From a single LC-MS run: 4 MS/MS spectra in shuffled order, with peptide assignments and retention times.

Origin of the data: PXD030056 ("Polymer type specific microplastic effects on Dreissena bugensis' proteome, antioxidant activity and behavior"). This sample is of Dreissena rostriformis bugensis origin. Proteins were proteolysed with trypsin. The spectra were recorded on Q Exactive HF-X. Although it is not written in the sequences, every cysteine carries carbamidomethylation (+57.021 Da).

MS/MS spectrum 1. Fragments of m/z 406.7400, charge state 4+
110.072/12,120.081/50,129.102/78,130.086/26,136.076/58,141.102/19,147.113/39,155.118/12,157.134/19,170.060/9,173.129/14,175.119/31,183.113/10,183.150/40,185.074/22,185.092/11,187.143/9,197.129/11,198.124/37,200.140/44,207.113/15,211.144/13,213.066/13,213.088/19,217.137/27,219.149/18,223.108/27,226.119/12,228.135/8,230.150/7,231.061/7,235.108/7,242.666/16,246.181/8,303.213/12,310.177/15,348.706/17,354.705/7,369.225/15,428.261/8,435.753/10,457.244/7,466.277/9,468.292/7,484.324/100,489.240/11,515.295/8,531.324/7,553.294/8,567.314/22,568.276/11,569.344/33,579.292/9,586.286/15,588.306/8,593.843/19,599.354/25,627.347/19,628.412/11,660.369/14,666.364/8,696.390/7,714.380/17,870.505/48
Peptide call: NIPISTKPIEVEKR
Match probability: 99%
Assignments: 175.12 is y1; 200.14 is a2; 228.14 is b2; 303.21 is y2; 435.75 is y7++; 466.28 is y12+++; 531.32 is y4; 593.84 is y10++; 660.37 is y5; 870.51 is y7
tR = 57.2 min

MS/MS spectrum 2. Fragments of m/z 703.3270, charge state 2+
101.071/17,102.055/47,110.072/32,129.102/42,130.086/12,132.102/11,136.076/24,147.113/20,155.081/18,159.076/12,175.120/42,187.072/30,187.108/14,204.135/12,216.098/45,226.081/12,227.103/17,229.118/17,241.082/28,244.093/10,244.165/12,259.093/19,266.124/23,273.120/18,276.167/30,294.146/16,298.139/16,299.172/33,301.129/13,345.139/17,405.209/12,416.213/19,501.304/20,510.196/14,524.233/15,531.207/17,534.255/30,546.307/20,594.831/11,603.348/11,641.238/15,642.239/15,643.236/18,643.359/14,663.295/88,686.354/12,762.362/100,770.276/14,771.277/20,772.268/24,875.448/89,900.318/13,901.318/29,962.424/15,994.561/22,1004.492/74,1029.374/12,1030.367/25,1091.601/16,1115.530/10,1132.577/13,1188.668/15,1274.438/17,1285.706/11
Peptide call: ADSQELVEEETR
Match probability: 99%
Assignments: 101.07 is imm. Q; 102.06 is imm. E; 159.08 is a2; 175.12 is y1; 187.07 is b2; 276.17 is y2; 345.14 is internal SQE; 405.21 is y3; 531.21 is b5; 534.26 is y4; 663.30 is y5; 762.36 is y6; 875.45 is y7; 1004.49 is y8; 1115.53 is y9-NH3
tR = 58.5 min

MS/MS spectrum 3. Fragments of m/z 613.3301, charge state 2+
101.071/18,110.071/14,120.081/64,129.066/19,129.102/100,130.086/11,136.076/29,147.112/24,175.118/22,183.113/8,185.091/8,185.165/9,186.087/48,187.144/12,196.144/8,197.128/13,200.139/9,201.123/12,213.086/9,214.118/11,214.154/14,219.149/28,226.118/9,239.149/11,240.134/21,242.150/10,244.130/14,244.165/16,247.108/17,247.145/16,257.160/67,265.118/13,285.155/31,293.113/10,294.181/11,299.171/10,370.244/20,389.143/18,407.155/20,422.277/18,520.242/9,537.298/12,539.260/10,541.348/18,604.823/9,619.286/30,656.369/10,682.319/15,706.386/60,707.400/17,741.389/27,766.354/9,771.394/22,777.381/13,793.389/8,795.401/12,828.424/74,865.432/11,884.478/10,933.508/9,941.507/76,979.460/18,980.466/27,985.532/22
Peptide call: GAGVLSGFDKFK
Match probability: 99%
Assignments: 101.07 is a2; 120.08 is imm. F; 129.07 is b2; 129.10 is y1-H2O; 130.09 is y1-NH3; 147.11 is y1; 186.09 is b3; 257.16 is a4; 285.16 is b4; 294.18 is y2; 407.16 is internal SGFD; 422.28 is y3; 537.30 is y4; 604.82 is parent-NH3++; 741.39 is y6; 828.42 is y7; 941.51 is y8
tR = 93.0 min

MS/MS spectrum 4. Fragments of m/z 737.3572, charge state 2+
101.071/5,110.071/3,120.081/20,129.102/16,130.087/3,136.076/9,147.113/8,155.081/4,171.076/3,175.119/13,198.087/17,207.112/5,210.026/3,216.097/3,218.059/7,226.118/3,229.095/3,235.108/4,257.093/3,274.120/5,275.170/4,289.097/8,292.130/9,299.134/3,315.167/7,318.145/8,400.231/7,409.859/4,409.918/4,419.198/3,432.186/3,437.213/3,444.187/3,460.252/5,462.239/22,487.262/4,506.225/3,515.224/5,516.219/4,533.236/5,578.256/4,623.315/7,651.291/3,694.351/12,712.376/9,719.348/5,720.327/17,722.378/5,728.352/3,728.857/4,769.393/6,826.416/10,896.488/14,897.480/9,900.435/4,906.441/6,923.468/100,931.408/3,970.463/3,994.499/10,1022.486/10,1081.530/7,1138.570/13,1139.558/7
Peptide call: TSFGSAPGGPQSPQR
Match probability: 99%
Assignments: 101.07 is imm. Q; 120.08 is imm. F; 155.08 is internal PG; 171.08 is b2-H2O; 175.12 is y1; 198.09 is internal QS-H2O; 207.11 is internal SF-CO; 216.10 is internal QS; 226.12 is internal PQ; 235.11 is internal SF; 274.12 is internal SFG-H2O; 292.13 is internal SFG; 318.15 is b3-H2O; 400.23 is y3; 437.21 is internal PGGPQ; 462.24 is y9++; 487.26 is y4; 533.24 is b6-H2O; 694.35 is y6-H2O; 712.38 is y6; 728.35 is parent-H2O++; 728.86 is parent-NH3++; 769.39 is y7; 826.42 is y8; 906.44 is y9-NH3; 923.47 is y9; 994.50 is y10; 1081.53 is y11; 1138.57 is y12
tR = 51.1 min